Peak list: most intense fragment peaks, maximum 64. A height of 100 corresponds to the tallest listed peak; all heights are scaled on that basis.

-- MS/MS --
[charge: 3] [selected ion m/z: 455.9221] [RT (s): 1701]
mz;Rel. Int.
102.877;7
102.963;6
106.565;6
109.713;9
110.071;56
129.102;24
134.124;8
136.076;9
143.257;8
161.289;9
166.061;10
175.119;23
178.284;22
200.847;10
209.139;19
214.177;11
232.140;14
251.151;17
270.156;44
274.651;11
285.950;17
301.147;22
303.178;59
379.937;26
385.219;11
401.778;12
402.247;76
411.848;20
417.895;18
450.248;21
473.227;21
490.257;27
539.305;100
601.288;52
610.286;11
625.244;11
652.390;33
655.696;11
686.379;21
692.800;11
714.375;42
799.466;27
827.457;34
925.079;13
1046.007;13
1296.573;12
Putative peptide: RVGC(+57.02)QLLHVAGR (prob. 99%)
Modified residues: carbamidomethylation on C4 | Formula: C57H100N22O15S | Calculated monoisotopic mass: 1364.7459 Da | Error: -1.1 ppm | Intensity explained: 64% | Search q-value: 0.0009 | Source protein: Ubiquitin carboxyl-terminal hydrolase 35 (USP35, Q9P2H5) | Protein positions: 59-70 | Precursor neutral mass: 1364.744 Da | Residues the ladder does not order: R1-C4
Ion assignments: 110.071 -> immonium H, 175.119 -> y1, 232.140 -> y2, 251.151 -> LH internal, 270.156 -> y5^2, 301.147 -> b5^2, 303.178 -> y3, 385.219 -> y4-NH3, 402.247 -> y4, 450.248 -> parent-NH3^3, 473.227 -> b4, 539.305 -> y5, 601.288 -> b5, 652.390 -> y6, 686.379 -> a6, 714.375 -> b6, 799.466 -> a7, 827.457 -> b7

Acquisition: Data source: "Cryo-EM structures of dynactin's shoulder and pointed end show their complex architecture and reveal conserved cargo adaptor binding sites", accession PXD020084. In terms of species, the sample is from Homo sapiens. Sample conditions: run type: fraction series; material: purified dynactin complex from brain; treatment: BS3 crosslinking; dose: 1.5 mM BS3; time: 2 hours crosslinking at 4 °C; extract: strong cation exchange crosslink enrichment; fraction: SCX fractions 22-23. Protein digestion was performed with trypsin. Instrument for these spectra: Orbitrap Fusion Lumos.